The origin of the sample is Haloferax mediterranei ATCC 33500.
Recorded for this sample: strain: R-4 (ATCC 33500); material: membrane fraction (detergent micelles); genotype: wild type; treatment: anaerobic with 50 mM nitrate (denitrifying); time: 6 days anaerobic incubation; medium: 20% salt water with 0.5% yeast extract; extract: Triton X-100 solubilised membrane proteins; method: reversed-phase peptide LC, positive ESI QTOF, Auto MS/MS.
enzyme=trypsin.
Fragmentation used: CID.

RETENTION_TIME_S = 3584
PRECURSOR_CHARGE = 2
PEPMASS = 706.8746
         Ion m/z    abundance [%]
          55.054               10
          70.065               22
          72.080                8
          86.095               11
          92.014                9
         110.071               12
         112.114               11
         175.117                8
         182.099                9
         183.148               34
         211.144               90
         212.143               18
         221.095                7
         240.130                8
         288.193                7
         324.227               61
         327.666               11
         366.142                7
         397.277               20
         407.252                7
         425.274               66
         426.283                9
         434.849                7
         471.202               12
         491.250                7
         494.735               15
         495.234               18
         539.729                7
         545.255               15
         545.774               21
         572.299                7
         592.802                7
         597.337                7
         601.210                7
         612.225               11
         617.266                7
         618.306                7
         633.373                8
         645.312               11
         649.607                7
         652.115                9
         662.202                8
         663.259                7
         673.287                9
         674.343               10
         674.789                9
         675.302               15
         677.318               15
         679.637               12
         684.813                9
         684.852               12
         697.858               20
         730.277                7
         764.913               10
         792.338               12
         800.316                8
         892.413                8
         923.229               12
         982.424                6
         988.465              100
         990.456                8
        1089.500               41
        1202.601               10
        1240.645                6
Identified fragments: 175.117 y1 +R | 491.250 y5 | 677.318 y7 +AD | 792.338 y8 +D | 988.465 y10 +PV | 494.735 y10++ | 1089.500 y11 +T | 545.255 y11++ | 1202.601 y12 +L | 211.144 b2 +[Delta:H(2)C(2)]-LA | 324.227 b3 +L | 425.274 b4 +T | 592.802 y12-H2O++ | 112.114 a1 | 183.148 a2 | 397.277 a4 | 697.858 prec-H2O++ | 70.065 immonium P | 72.080 immonium V | 86.095 immonium L/I | 495.234 y10++ M+1
Sequences that fit:
* [Delta:H(2)C(2)]-LALTPVDADAASSR	strong, 90%
Backbone bonds with an ion: 7 of 13
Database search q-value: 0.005
Observed mass: 1411.735 Da
Residues the ladder does not order: L1-A2, P5-V6, A8-D9, A10-S13